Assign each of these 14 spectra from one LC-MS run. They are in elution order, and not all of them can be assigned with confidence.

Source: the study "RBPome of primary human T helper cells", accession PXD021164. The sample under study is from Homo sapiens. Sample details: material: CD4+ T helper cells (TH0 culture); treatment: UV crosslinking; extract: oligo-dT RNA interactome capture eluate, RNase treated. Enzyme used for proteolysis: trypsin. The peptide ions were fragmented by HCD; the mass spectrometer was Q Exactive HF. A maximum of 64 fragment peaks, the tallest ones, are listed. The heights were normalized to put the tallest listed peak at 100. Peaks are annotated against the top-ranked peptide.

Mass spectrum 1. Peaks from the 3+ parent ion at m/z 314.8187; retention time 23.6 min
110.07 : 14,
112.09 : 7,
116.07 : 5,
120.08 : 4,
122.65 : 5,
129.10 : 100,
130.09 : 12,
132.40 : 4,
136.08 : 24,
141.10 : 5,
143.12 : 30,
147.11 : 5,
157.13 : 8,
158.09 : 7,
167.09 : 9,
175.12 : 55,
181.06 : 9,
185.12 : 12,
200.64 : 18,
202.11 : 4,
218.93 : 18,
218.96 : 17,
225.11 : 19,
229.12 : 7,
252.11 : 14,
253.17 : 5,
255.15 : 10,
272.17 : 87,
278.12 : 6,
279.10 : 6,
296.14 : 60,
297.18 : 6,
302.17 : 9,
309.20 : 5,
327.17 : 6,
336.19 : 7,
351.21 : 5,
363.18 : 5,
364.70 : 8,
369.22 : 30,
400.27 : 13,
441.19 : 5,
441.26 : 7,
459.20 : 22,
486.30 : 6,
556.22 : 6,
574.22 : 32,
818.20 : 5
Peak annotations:
immonium H 110.07
immonium R-NH3 112.09
immonium Y 136.08
y1-NH3 158.09
y1 175.12
y3^2+ 185.12
y2-NH3 255.15
y2 272.17
b2-H2O 278.12
b2 296.14
y3-H2O 351.21
y3 369.22
b3-H2O 441.19
b3 459.20
b4-H2O 556.22
b4 574.22
Leading candidate: TH(cam)YDPPR 0.40; or (cam)-THYDPPR 0.35; or something unlisted 0.25
Localization is not certain.

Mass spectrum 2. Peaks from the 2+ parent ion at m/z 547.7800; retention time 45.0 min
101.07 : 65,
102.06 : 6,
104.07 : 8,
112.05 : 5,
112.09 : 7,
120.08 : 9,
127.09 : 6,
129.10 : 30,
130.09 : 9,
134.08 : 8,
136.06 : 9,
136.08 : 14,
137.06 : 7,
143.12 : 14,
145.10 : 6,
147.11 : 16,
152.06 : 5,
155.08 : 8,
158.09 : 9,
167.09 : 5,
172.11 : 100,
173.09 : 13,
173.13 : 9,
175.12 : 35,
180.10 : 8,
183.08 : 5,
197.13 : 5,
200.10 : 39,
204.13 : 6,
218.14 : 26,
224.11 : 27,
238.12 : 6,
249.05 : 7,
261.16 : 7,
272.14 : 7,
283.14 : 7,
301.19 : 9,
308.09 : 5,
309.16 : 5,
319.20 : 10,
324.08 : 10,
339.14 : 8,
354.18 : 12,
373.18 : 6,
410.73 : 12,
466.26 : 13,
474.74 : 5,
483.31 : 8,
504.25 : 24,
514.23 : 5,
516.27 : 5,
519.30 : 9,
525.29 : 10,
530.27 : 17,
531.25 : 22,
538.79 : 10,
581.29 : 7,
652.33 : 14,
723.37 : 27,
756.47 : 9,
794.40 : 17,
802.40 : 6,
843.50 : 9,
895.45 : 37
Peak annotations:
a1 101.07
immonium F 120.08
y1-H2O 129.10
y1-NH3 130.09
int. AT-CO 145.10
y1 147.11
int. AT-H2O 155.08
a2 172.11
int. AT 173.09
b2 200.10
b3-H2O 283.14
y3-H2O 301.19
y3 319.20
b4-H2O 354.18
y4 466.26
y10-H2O^2+ 474.74
y5 581.29
y6 652.33
y7 723.37
y8 794.40
y9 895.45
Leading candidate: (cam)-AATAAADFTAK 0.65; or something unlisted 0.35

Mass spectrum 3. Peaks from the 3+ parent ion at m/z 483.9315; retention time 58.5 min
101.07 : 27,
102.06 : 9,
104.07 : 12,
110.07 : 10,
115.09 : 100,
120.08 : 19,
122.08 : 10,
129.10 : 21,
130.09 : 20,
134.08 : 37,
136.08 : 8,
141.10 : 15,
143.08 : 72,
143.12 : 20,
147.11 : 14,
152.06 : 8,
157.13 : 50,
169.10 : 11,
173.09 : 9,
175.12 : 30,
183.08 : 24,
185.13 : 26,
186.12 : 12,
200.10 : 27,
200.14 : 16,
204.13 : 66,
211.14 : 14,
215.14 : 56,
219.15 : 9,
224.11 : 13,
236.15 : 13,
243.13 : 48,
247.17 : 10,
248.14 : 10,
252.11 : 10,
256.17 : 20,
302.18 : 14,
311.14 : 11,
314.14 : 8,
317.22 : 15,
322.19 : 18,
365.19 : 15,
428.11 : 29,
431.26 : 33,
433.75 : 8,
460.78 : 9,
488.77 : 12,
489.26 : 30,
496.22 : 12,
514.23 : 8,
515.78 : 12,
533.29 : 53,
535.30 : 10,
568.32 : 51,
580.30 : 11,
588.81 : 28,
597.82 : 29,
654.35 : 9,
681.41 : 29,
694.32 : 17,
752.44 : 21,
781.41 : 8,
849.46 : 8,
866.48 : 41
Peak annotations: nothing assigned
Leading candidate: not identified

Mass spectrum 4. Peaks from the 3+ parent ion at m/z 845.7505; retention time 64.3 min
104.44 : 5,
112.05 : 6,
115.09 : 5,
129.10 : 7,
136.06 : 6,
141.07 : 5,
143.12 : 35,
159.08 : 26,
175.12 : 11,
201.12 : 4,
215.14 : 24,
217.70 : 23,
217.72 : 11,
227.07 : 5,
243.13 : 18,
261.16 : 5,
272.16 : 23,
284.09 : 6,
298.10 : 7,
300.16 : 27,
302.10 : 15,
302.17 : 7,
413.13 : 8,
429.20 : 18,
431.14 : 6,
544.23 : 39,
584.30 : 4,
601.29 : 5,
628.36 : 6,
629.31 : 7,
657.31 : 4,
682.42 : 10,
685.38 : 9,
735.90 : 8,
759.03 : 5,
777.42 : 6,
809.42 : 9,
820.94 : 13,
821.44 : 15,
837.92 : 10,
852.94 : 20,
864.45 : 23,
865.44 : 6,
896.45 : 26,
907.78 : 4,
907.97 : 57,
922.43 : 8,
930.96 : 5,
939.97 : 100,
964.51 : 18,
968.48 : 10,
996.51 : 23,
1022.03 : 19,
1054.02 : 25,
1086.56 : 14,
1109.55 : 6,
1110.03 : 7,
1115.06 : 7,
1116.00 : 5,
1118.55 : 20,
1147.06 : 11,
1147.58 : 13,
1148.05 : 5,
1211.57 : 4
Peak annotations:
int. AS-H2O 141.07
a1 143.12
int. AS 159.08
y1 175.12
int. IS 201.12
int. TL 215.14
a2 272.16
b2 300.16
b3 429.20
b4 544.23
y12^2+ 628.36
a5 629.31
b5 657.31
y6 682.42
y13^2+ 685.38
y14^2+ 735.90
y15-CH4SO^2+ 777.42
y15^2+ 809.42
y16-CH4SO^2+ 820.94
y16-CH4SO^2+ M+1 821.44
y16^2+ 852.94
y17-CH4SO^2+ 864.45
y17^2+ 896.45
y18-CH4SO^2+ 907.97
y18-H2O^2+ 930.96
y18^2+ 939.97
y19-CH4SO^2+ 964.51
y19^2+ 996.51
y20-CH4SO^2+ 1022.03
y20^2+ 1054.02
y21-H2O^2+ 1109.55
y21-NH3^2+ 1110.03
y21^2+ 1118.55
Leading candidate: (cam)-LEEDISSSM(ox)TNSTAASRPPVTLR 0.40; or LE(cam)EDISSSM(ox)TNSTAASRPPVTLR 0.25; or LEE(cam)DISSSM(ox)TNSTAASRPPVTLR 0.10; or something unlisted 0.25
Localization is not certain.

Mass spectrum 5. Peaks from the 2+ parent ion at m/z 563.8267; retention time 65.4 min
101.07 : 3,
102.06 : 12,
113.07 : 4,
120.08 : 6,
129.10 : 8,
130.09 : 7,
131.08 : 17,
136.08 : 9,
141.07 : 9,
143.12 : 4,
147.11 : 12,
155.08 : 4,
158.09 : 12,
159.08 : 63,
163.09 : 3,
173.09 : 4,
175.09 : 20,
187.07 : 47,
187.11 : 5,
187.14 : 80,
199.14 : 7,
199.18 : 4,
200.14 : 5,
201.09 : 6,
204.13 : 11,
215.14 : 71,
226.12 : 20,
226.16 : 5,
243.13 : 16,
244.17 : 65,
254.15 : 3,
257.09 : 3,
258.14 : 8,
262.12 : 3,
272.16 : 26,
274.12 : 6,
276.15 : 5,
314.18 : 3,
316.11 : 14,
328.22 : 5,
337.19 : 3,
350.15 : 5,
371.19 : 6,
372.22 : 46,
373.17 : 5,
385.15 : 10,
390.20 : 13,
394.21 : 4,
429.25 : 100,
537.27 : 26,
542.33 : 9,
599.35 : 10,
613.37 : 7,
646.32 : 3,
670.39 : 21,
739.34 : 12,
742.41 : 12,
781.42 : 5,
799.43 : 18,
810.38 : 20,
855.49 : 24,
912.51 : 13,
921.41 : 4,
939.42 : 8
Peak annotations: nothing assigned
Leading candidate: unidentified

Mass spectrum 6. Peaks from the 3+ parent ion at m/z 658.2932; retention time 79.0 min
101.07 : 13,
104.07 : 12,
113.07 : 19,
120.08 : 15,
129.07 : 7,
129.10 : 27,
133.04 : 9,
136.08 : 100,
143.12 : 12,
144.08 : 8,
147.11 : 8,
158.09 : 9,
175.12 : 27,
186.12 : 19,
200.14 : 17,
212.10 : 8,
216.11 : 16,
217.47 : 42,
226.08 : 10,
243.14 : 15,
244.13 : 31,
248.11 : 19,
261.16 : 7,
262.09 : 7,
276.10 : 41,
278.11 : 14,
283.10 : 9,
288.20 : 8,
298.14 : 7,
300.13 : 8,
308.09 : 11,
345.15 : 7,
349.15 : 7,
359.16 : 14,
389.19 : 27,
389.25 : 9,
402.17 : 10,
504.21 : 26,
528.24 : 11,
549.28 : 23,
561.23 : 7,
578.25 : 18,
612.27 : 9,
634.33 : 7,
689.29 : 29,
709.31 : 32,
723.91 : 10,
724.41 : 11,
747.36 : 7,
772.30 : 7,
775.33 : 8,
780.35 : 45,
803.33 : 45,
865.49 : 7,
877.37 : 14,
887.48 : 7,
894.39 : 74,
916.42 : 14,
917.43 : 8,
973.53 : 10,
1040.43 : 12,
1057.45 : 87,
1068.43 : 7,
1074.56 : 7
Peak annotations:
immonium Q 101.07
immonium C(cam) 133.04
immonium Y 136.08
y1-NH3 158.09
y1 175.12
y3-H2O^2+ 186.12
b2-CH4SO 212.10
a2 248.11
int. C(cam)T 262.09
b2 276.10
int. YN 278.11
y2 288.20
int. GQN 300.13
int. YNA 349.15
b3 389.19
y3 389.25
b4 504.21
y4 549.28
b5 561.23
b6 689.29
y5 709.31
a7 775.33
y6 780.35
b7 803.33
y7-NH3 877.37
y7 894.39
b8 916.42
y8-NH3 1040.43
y8 1057.45
Leading candidate: (cam)-M(ox)ALDGQNIYNAC(cam)C(cam)TLR 0.70; or something unlisted 0.30

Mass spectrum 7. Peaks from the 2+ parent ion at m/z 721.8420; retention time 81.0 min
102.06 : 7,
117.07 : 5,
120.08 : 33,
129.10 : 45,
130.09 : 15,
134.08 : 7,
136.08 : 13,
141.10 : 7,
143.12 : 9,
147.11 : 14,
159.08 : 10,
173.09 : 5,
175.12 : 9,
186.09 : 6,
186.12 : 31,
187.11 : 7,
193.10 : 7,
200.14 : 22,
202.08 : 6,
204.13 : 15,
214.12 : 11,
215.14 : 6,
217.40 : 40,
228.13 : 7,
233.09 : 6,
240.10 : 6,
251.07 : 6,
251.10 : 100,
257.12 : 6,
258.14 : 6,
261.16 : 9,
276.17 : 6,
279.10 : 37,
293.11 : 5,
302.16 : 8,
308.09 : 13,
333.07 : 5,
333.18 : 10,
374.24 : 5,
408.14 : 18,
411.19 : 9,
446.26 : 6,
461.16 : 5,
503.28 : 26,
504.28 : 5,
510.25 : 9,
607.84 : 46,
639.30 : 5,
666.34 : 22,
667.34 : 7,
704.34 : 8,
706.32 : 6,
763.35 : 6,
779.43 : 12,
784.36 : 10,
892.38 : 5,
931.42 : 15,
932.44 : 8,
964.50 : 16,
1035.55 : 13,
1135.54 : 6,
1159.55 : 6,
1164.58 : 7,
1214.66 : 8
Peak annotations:
immonium E 102.06
y1-H2O 129.10
y1-NH3 130.09
immonium Y 136.08
y1 147.11
a2 251.10
int. AGQ 257.12
b2 279.10
y2 333.18
b3 408.14
y3 446.26
b4-H2O 461.16
y4 503.28
y5 666.34
y6 779.43
y8 964.50
y9 1035.55
y10 1164.58
Leading candidate: DYEAGQLYGLE(cam)K 0.70; or something unlisted 0.30

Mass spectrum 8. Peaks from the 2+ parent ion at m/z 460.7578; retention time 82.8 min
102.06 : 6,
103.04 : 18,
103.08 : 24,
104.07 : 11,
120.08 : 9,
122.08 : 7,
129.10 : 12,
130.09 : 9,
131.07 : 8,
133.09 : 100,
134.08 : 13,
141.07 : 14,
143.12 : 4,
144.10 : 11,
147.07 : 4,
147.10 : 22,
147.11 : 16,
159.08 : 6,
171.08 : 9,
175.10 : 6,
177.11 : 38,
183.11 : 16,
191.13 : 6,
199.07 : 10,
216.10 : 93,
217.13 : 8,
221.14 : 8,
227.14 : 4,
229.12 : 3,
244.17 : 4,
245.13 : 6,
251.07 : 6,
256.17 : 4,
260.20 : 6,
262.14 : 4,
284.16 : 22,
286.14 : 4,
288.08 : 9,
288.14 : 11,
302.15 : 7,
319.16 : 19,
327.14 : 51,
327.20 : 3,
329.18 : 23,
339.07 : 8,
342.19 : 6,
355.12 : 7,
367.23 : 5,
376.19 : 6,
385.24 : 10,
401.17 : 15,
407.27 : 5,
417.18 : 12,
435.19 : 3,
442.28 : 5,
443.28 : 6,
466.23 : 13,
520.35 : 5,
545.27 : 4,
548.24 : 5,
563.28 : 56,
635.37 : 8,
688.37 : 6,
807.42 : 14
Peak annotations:
immonium F 120.08
y1-H2O 129.10
y1-NH3 130.09
y1 147.11
y2 260.20
b2 286.14
b3 401.17
y3 407.27
y4 520.35
y5 635.37
y6 807.42
Leading candidate: LD(cam)DLFLK 0.35; or something unlisted 0.65

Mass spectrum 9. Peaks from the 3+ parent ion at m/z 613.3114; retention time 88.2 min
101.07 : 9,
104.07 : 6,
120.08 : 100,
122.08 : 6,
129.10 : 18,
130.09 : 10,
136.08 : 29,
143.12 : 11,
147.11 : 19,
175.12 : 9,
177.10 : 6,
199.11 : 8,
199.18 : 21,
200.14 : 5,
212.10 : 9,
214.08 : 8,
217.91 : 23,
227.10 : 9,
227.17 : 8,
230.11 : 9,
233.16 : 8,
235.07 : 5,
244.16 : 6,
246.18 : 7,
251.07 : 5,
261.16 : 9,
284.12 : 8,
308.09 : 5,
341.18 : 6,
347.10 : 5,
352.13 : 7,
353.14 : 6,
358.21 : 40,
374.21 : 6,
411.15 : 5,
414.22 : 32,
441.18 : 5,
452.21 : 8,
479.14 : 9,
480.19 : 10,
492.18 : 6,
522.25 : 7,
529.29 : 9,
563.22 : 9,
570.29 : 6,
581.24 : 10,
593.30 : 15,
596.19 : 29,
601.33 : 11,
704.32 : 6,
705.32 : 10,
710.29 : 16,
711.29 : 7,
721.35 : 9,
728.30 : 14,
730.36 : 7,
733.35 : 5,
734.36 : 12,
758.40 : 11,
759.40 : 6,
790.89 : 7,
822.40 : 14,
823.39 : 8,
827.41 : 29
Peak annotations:
immonium Q 101.07
immonium F 120.08
y1-H2O 129.10
y1-NH3 130.09
y1 147.11
a1 177.10
int. PE-CO 199.11
int. PN 212.10
int. PE 227.10
int. QT 230.11
y2 261.16
y3-NH3 341.18
b2 352.13
y3 358.21
y8^2+ 414.22
b3 480.19
b4-H2O 563.22
b4 581.24
y6 601.33
b5-H2O 710.29
b5-NH3 711.29
b5 728.30
y7 730.36
Leading candidate: (cam)-FM(ox)QTFVLAPEGSVPNK 0.90
PTMs: carbamidomethylation on the N-terminus and oxidation on M2 | Cleavages seen: 10 of 15 | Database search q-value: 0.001 | Organism: Homo sapiens

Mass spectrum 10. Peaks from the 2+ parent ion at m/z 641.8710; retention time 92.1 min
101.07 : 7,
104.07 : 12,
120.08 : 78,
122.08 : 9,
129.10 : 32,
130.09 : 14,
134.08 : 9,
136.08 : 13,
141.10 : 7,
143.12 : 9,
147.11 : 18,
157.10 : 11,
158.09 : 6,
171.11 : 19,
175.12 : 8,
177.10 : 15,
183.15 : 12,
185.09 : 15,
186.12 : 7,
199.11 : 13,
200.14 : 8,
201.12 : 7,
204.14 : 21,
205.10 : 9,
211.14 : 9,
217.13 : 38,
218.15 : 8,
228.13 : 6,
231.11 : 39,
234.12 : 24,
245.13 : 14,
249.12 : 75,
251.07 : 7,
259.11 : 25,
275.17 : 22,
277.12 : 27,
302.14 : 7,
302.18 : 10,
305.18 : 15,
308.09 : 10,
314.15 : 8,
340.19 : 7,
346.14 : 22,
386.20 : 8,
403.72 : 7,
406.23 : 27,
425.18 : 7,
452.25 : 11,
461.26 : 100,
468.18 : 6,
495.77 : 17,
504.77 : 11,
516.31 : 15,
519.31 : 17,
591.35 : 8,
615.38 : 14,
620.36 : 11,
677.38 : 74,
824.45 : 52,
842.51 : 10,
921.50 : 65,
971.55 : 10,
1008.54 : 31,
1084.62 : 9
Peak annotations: nothing assigned
Leading candidate: unidentified

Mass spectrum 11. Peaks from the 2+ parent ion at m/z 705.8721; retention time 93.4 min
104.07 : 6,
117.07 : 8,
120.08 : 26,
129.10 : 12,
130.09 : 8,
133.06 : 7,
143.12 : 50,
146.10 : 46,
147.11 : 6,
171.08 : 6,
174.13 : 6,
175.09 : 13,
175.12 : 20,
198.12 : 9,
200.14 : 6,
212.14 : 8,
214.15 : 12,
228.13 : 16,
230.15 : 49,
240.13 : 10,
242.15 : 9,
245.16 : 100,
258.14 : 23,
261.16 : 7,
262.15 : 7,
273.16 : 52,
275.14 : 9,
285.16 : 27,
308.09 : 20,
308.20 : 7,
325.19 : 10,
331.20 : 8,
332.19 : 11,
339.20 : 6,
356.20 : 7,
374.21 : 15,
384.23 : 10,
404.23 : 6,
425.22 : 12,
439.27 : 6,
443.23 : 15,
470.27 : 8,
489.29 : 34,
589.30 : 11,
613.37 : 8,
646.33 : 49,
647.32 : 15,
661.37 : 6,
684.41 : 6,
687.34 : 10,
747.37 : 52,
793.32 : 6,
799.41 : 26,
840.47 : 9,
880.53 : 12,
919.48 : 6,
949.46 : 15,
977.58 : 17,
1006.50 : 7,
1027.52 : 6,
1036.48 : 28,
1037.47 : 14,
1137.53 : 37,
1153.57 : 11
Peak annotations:
y1-H2O 129.10
y1-NH3 130.09
a1 143.12
y1 147.11
b2 285.16
y3 331.20
b3 384.23
y7 799.41
y9 1027.52
Leading candidate: (cam)-INVLDPGQWPSK 0.40; or something unlisted 0.60

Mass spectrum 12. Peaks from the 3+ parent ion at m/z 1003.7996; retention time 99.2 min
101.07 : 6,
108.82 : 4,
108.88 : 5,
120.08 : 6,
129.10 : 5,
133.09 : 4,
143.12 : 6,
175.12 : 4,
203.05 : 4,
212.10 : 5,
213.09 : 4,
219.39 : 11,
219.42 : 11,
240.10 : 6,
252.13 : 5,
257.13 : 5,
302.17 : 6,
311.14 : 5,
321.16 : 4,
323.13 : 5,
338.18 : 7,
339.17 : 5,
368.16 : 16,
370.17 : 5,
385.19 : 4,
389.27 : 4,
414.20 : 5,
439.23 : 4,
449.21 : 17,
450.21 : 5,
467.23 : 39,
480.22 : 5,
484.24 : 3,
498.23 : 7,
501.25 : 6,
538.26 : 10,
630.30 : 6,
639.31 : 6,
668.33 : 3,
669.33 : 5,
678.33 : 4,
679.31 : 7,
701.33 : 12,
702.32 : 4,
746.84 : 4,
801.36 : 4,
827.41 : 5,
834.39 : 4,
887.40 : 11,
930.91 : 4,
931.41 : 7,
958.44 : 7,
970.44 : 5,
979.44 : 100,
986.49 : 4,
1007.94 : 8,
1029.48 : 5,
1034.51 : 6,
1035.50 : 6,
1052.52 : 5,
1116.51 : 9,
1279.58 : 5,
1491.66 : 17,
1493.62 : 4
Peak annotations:
immonium Q 101.07
y1 175.12
int. GGP 212.10
int. PD 213.09
b2-NH3 240.10
int. PPG 252.13
b2 257.13
y2-NH3 321.16
y2 338.18
int. PPGS 339.17
b3-NH3 368.16
int. PGSQ 370.17
b3 385.19
b4-NH3 467.23
y3 501.25
b5-NH3 538.26
y4 630.30
b6-NH3 639.31
y5 701.33
y13-H2O^2+ 801.36
b9 827.41
y6 887.40
y16^2+ 930.91
y16^2+ M+1 931.41
y7 958.44
y17-H2O^2+ 970.44
y17^2+ 979.44
y8 1029.48
b12-H2O 1034.51
b12-NH3 1035.50
b12 1052.52
y9 1116.51
y10 1279.58
y12 1491.66
Leading candidate: (cam)-QAQVATGGGPGAPPGSQPDYSAAWAEYYR 0.35; or something unlisted 0.65

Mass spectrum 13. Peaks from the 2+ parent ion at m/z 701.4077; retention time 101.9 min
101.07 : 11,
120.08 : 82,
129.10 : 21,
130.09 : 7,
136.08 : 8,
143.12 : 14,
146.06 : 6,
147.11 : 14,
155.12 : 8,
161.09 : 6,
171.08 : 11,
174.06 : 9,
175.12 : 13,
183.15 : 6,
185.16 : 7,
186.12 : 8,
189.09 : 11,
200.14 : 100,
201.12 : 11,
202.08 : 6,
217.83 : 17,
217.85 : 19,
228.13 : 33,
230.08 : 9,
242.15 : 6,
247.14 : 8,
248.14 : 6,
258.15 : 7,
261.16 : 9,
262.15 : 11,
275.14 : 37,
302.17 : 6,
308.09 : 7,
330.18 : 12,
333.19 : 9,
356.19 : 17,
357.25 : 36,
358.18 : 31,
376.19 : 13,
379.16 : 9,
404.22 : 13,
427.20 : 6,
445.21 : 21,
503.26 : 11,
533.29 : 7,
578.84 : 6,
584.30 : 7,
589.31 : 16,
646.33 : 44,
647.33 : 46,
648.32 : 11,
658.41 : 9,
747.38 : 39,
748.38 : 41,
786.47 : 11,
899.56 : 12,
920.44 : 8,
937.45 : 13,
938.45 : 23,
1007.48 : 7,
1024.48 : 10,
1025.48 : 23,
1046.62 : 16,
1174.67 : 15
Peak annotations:
immonium Q 101.07
immonium F 120.08
y1-H2O 129.10
y1-NH3 130.09
y1 147.11
a2 200.14
b2 228.13
b3 356.19
y3 357.25
b4 503.26
y10-H2O^2+ 578.84
y6 658.41
y7 786.47
y8 899.56
y9 1046.62
y10 1174.67
Leading candidate: (cam)-GLQFIQSTLPLK 0.65; or something unlisted 0.35

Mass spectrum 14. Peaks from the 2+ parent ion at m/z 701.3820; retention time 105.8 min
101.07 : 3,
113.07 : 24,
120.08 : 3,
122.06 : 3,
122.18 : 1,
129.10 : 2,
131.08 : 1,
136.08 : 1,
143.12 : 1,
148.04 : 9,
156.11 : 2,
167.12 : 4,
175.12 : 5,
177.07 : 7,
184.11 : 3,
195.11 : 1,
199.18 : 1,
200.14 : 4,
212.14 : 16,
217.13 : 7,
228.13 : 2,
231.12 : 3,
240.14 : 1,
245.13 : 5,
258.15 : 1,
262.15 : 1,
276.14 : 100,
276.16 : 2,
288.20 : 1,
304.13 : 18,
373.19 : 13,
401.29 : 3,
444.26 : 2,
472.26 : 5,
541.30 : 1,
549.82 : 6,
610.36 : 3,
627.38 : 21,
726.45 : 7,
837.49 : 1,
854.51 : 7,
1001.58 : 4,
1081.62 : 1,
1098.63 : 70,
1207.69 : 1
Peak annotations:
immonium Q 101.07
immonium F 120.08
y1 175.12
a1 177.07
int. QV-CO 200.14
int. PF-CO 217.13
int. QV 228.13
b2-CH4SO 240.14
int. PF 245.13
a2 276.14
y2 288.20
b2 304.13
a3 373.19
y3 401.29
int. VPFQ 472.26
y9-NH3^2+ 541.30
y9^2+ 549.82
y5-NH3 610.36
y5 627.38
y6 726.45
y7-NH3 837.49
y7 854.51
y8 1001.58
y9 1098.63
Leading candidate: (cam)-M(ox)VPFQVPEILR 0.60; or something unlisted 0.40